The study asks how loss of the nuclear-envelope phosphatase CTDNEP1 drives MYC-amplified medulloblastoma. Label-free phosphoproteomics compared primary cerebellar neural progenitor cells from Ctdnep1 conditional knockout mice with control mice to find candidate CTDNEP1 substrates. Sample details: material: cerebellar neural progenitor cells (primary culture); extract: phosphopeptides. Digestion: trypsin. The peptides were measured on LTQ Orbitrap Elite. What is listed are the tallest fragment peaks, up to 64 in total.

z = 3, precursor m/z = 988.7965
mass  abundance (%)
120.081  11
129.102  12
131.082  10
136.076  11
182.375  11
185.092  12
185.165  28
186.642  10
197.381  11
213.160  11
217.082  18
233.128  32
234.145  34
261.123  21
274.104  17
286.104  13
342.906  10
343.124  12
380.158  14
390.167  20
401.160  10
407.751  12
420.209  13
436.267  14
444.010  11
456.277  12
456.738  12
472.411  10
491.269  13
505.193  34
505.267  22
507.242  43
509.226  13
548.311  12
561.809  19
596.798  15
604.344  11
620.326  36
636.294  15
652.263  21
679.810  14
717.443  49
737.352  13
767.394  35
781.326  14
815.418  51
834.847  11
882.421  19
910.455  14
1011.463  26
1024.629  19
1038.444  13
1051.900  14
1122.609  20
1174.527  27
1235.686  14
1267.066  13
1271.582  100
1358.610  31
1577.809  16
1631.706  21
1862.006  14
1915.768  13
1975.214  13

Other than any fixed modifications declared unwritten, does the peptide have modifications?
Yes. Mods: phosphorylation on S3 and phosphorylation on S7.

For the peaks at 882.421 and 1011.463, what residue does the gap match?
The observed gap, 129.042, agrees with the residue mass of glutamate (E), 129.043.

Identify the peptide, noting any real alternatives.
VLS[+79.9663]PLRS[+79.9663]PPLLGSESPYEDFLSADSK 0.99

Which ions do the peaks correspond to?
234.145 (y2), 420.209 (y4), 507.242 (y5), 620.326 (y6), 767.394 (y7), 882.421 (y8), 1011.463 (y9), 1174.527 (y10), 1271.582 (y11), 636.294 (y11^2), 1358.610 (y12), 679.810 (y12^2), 1631.706 (y15), 213.160 (b2), 380.158 (b3), 129.102 (y1-18), 815.418 (b7-98), 456.738 (b8-98^2), 505.267 (b9-98^2), 1122.609 (b10-98), 561.809 (b10-98^2), 1235.686 (b11-98), 185.165 (a2), 185.092 (SP internal), 217.082 (SE internal), 233.128 (PY-28 internal), 261.123 (PY internal), 274.104 (GSE internal), 390.167 (PYE internal), 505.193 (PYED internal), 652.263 (PYEDF internal), 120.081 (imm(F)), 136.076 (imm(Y))

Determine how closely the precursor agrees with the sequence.
Against the calculated m/z of 988.7942, the error is +2.4 ppm.

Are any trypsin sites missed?
Missed after R6; count 1.

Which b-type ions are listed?
b2 and b3.